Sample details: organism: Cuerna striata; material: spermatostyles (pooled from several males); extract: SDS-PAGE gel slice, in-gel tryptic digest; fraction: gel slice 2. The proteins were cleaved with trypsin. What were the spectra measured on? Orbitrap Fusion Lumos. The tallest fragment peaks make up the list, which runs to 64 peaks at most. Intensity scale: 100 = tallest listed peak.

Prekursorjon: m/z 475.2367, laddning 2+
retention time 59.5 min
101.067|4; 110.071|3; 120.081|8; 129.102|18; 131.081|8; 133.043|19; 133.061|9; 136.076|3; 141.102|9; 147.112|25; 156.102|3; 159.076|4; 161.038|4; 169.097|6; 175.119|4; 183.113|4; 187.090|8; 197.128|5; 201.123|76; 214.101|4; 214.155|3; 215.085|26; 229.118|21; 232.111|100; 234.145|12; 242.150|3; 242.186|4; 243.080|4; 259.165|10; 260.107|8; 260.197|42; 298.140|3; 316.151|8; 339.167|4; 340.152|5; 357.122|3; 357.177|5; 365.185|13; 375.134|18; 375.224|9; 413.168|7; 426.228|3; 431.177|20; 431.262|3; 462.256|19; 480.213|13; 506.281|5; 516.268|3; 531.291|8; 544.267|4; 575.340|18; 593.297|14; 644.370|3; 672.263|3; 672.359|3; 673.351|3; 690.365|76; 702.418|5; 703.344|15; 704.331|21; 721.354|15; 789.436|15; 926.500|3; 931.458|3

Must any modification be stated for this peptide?
The answer is yes: carbamidomethylation on C1.

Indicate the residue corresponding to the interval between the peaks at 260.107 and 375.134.
That is a gap of 115.027, so it matches aspartate (D) (residue mass 115.027).

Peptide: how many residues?
8 residues in total.

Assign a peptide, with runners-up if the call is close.
1. C[Carbamidomethyl]VDLSDLK (very high, 99%)

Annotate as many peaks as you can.
- 129.10: y1-H2O
- 133.04: a1
- 147.11: y1
- 183.11: internal-LS-H2O
- 201.12: internal-LS
- 229.12: internal-DL
- 232.11: a2
- 242.19: y2-H2O
- 260.11: b2
- 260.20: y2
- 298.14: internal-DLS-H2O
- 316.15: internal-DLS
- 357.12: b3-H2O
- 375.13: b3
- 375.22: y3
- 431.18: internal-DLSD
- 462.26: y4
- 575.34: y5
- 672.26: b6-H2O
- 672.36: y6-H2O
- 690.37: y6
- 789.44: y7

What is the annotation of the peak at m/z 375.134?
That peak, m/z 375.134, is b3: the first 3 residues (CVD), charge 1+.

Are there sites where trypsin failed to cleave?
None were missed.